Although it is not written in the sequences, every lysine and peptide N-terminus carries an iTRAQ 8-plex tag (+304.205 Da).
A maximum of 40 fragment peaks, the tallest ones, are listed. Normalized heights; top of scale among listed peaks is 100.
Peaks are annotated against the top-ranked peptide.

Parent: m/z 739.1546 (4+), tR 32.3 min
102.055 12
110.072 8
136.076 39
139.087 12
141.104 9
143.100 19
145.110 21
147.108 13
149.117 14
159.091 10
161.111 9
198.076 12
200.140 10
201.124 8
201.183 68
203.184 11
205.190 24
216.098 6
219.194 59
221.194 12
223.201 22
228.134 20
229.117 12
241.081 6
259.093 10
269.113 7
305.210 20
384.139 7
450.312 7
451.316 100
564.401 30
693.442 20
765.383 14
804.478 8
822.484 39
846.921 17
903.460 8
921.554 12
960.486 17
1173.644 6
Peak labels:
ion	m/z
y1 +K	451.316
y2 +L	564.401
y3 +E	693.442
y4 +E	822.484
y5 +V	921.554
b8^2+	765.383
b9^2+ +Y	846.921
b10^2+ +I	903.460
b11^2+ +N	960.486
y4-18	804.478
int(IN-28)	200.140
int(VE-28)	201.124
int(IN)	228.134
int(VE)	229.117
int(EE-18)	241.081
int(EE)	259.093
imm(E)	102.055
imm(Y)	136.076
whole tag	305.210
Interpretation: SKEDAM[Oxidation]NEYINLVEELK (prob. 99%)
Modified residues: oxidation on M6 | Formula: C108[13C]21H213N30[15N]3O42S | Calculated mass: 2952.5882 Da | Matched intensity: 53% | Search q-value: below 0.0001 | Precursor neutral mass: 2952.589 Da

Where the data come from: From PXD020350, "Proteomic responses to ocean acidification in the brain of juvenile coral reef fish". The sample was obtained from Acanthochromis polyacanthus. Recorded for this sample: material: whole brain; time: juvenile, 5 weeks old; extract: protein, tryptic peptides, SCX fractionated; mixed channels: control and elevated CO2 (short-term, long-term, inter-generational) for sensitive and tolerant parental phenotypes. Enzyme: trypsin. Which instrument? Q Exactive HF.